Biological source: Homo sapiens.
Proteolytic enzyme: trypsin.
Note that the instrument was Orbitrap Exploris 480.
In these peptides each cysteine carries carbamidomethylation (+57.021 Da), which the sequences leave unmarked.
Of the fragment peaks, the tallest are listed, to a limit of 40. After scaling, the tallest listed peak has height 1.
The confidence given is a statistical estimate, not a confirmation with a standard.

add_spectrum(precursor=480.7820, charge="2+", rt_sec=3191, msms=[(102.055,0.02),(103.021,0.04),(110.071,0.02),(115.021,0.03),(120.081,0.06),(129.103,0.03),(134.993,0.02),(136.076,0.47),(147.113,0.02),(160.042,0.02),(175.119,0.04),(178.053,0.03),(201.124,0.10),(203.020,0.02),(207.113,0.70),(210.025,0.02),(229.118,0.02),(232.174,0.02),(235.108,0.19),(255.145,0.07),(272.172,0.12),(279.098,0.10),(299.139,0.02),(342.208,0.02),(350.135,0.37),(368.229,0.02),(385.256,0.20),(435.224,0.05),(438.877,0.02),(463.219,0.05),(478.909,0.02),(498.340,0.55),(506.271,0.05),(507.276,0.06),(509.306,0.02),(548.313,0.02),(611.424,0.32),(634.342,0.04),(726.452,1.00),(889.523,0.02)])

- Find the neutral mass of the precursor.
  (m/z − 1.00728) × 2 = 959.549 Da.

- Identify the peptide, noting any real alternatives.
  AYDIILPR
Estimated probability: 99%

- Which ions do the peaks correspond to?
  726.452 = y6, 207.113 = a2, 498.340 = y4, 136.076 = immonium Y, 350.135 = b3, 611.424 = y5, 385.256 = y3, 235.108 = b2, 272.172 = y2, 279.098 = internal YD, 201.124 = internal DI-CO, 255.145 = y2-NH3, 463.219 = b4, 435.224 = a4, 175.119 = y1, 889.523 = y7, 229.118 = internal DI, 368.229 = y3-NH3